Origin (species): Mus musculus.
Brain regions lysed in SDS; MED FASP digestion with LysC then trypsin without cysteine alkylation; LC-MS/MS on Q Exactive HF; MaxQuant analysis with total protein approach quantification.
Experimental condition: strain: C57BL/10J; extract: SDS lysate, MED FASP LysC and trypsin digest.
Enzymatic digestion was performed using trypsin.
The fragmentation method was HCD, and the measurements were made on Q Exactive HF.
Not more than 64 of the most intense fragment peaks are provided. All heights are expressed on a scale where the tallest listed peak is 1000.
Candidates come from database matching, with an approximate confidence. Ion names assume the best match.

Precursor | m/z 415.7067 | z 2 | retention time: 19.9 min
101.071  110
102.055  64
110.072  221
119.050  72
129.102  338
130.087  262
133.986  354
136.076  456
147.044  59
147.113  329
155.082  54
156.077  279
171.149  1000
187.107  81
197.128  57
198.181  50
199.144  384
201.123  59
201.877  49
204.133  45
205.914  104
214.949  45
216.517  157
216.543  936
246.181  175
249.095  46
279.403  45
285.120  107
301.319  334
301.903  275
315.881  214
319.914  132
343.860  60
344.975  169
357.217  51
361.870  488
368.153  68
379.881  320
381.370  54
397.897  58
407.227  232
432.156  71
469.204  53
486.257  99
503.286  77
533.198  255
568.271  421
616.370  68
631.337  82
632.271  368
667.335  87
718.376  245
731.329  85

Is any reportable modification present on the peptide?
Yes, report oxidation on M5.

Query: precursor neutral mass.
The calculation (m/z − 1.00728) × 2 returns 829.399 Da.

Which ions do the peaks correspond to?
y1+ +H (156.08) | y2+ +E (285.12) | y3+ +M[Oxidation] (432.16) | y4+ +T (533.20) | y5+ +V (632.27) | y6+ +V (731.33) | b2+ +VV (199.14) | y3-CH4SO+ (368.15) | y4-CH4SO+ (469.20) | y5-CH4SO+ (568.27) | a2+ (171.15) | immonium E (102.06) | immonium H (110.07)

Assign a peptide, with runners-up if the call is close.
1. VVVTM[Oxidation]EH: 99%

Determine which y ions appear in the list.
y1, y2, y3, y4, y5 and y6.

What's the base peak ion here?
The ion at m/z 171.149 is a2+, corresponding to the first 2 residues (VV), charge 1+, minus CO.

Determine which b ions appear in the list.
b2.